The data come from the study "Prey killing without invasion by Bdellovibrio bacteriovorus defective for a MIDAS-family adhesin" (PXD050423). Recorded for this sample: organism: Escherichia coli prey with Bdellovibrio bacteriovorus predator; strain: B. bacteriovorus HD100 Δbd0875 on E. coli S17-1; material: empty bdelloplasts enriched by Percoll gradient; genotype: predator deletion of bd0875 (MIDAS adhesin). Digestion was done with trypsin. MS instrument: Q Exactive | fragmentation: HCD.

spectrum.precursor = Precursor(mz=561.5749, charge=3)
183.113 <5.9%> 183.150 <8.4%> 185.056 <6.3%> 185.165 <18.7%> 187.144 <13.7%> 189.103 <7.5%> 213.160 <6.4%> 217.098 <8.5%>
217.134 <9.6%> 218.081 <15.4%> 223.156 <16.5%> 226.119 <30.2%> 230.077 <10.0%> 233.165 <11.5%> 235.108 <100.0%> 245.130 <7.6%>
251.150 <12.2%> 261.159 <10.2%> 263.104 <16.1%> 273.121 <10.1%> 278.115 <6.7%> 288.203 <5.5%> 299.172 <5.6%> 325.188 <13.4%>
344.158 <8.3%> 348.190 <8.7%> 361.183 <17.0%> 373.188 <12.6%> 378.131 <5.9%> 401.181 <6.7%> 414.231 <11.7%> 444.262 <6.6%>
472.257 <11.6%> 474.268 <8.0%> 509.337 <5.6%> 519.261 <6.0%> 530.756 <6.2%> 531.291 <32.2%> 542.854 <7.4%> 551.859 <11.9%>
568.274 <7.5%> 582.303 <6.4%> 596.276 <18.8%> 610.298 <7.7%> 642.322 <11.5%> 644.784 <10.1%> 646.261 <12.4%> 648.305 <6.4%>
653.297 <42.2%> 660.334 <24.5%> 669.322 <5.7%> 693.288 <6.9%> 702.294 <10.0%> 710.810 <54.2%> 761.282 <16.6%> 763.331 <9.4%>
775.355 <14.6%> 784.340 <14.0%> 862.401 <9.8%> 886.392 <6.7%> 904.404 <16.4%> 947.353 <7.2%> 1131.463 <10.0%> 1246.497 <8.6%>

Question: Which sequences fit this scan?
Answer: N(deam)FDNMREDEGLADR
Confidence: very high

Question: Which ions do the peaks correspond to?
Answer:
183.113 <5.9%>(unassigned) 183.150 <8.4%>(unassigned) 185.056 <6.3%>(unassigned) 185.165 <18.7%>(unassigned) 187.144 <13.7%>(unassigned) 189.103 <7.5%>(unassigned) 213.160 <6.4%>(unassigned) 217.098 <8.5%>(unassigned)
217.134 <9.6%>(unassigned) 218.081 <15.4%>(unassigned) 223.156 <16.5%>(unassigned) 226.119 <30.2%>(unassigned) 230.077 <10.0%>(int. DN) 233.165 <11.5%>(unassigned) 235.108 <100.0%>(a2) 245.130 <7.6%>(unassigned)
251.150 <12.2%>(unassigned) 261.159 <10.2%>(unassigned) 263.104 <16.1%>(b2) 273.121 <10.1%>(y2-NH3) 278.115 <6.7%>(unassigned) 288.203 <5.5%>(unassigned) 299.172 <5.6%>(unassigned) 325.188 <13.4%>(unassigned)
344.158 <8.3%>(y3-NH3) 348.190 <8.7%>(unassigned) 361.183 <17.0%>(y3) 373.188 <12.6%>(unassigned) 378.131 <5.9%>(b3) 401.181 <6.7%>(int. RED) 414.231 <11.7%>(unassigned) 444.262 <6.6%>(unassigned)
472.257 <11.6%>(unassigned) 474.268 <8.0%>(y4) 509.337 <5.6%>(unassigned) 519.261 <6.0%>(unassigned) 530.756 <6.2%>(y9^2+) 531.291 <32.2%>(y5) 542.854 <7.4%>(unassigned) 551.859 <11.9%>(unassigned)
568.274 <7.5%>(unassigned) 582.303 <6.4%>(unassigned) 596.276 <18.8%>(y10^2+) 610.298 <7.7%>(unassigned) 642.322 <11.5%>(y6-H2O) 644.784 <10.1%>(y11-NH3^2+) 646.261 <12.4%>(unassigned) 648.305 <6.4%>(unassigned)
653.297 <42.2%>(y11^2+) 660.334 <24.5%>(y6) 669.322 <5.7%>(unassigned) 693.288 <6.9%>(unassigned) 702.294 <10.0%>(y12-NH3^2+) 710.810 <54.2%>(y12^2+) 761.282 <16.6%>(unassigned) 763.331 <9.4%>(unassigned)
775.355 <14.6%>(y7) 784.340 <14.0%>(y13^2+) 862.401 <9.8%>(unassigned) 886.392 <6.7%>(y8-H2O) 904.404 <16.4%>(y8) 947.353 <7.2%>(unassigned) 1131.463 <10.0%>(unassigned) 1246.497 <8.6%>(unassigned)

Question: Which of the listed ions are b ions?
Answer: b2 and b3.

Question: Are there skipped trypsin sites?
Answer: Missed after R6; count 1.

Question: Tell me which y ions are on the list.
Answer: y3, y4, y5, y6, y7, y8, y9, y10, y11, y12 and y13.